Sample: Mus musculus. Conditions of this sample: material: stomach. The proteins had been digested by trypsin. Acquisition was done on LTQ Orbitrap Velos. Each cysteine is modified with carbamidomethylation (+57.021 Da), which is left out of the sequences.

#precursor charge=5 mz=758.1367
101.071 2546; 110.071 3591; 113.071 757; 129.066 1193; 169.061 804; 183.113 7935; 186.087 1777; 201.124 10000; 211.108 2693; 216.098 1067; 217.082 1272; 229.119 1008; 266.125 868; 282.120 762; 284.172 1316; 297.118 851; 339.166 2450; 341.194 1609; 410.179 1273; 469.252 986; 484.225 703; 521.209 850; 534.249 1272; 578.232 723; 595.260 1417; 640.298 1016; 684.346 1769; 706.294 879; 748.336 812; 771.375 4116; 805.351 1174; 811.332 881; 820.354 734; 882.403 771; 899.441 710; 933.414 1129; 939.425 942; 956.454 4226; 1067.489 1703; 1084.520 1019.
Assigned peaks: 284.172 [y2] | 341.194 [y3] | 469.252 [y4] | 684.346 [y6] | 771.375 [y7] | 899.441 [y8] | 956.454 [y9] | 1084.520 [y10] | 229.119 [b2] | 882.403 [y8-NH3] | 939.425 [y9-NH3] | 1067.489 [y10-NH3] | 534.249 [y10-NH3++] | 211.108 [b2-H2O] | 339.166 [b3-H2O] | 748.336 [b7-H2O] | 933.414 [b9-H2O] | 201.124 [a2] | 186.087 [internal QG] | 216.098 [internal SQ] | 217.082 [internal TD] | 266.125 [internal HQ] | 282.120 [internal GSH] | 410.179 [internal QGSH] | 101.071 [imm Q] | 110.071 [imm H]
Plausible peptides:
- EVQGSHQGQTDSQGQSSHWHQTDR[Deamidated]QGQSSQQGHK, probability 85%
- another sequence or form, probability 15%
Backbone bonds with an ion: 9 of 33; From protein: Repetin (Rptn, P97347); Organism: Mus musculus